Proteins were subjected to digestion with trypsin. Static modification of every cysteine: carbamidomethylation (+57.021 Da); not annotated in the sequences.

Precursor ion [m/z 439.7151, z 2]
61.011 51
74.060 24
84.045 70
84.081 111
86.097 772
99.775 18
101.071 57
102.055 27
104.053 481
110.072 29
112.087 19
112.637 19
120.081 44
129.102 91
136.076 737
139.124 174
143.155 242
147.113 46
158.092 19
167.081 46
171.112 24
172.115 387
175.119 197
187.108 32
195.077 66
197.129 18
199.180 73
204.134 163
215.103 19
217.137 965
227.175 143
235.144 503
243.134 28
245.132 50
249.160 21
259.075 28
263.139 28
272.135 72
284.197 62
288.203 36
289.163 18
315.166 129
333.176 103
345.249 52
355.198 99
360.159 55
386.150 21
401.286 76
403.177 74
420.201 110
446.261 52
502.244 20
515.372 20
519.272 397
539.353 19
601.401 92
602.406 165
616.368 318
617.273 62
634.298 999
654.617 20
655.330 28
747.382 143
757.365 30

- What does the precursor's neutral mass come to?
  Multiplying (m/z − 1.00728) by 2 gives a neutral mass of 877.416 Da.

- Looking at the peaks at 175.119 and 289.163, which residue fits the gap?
  The two peaks differ by 114.044; this matches asparagine (N), residue mass 114.043.

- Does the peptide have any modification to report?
  No modification to report.

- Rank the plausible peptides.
  MIDVMNR - high

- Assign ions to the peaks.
  86.10 [immonium L/I], 104.05 [immonium M], 112.09 [immonium R-17], 158.09 [y1-17], 175.12 [y1], 187.11 [int. DV-28], 215.10 [int. DV], 217.14 [a2], 245.13 [b2], 272.14 [y2-17], 289.16 [y2], 360.16 [b3], 403.18 [y3-17], 420.20 [y3], 502.24 [y4-17], 519.27 [y4], 617.27 [y5-17], 634.30 [y5], 747.38 [y6]

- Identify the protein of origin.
  GDP-L-fucose synthase (A0A3Q0KJX7), residues 147 to 153; the same sequence is also encoded elsewhere (other genes: 2).

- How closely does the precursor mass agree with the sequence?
  We calculate m/z 439.7148, so the error is +0.7 ppm.

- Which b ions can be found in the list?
  b2 and b3.

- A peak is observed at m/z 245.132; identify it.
  The annotation at m/z 245.132 is b2, which stands for the first 2 residues (MI), charge 1+.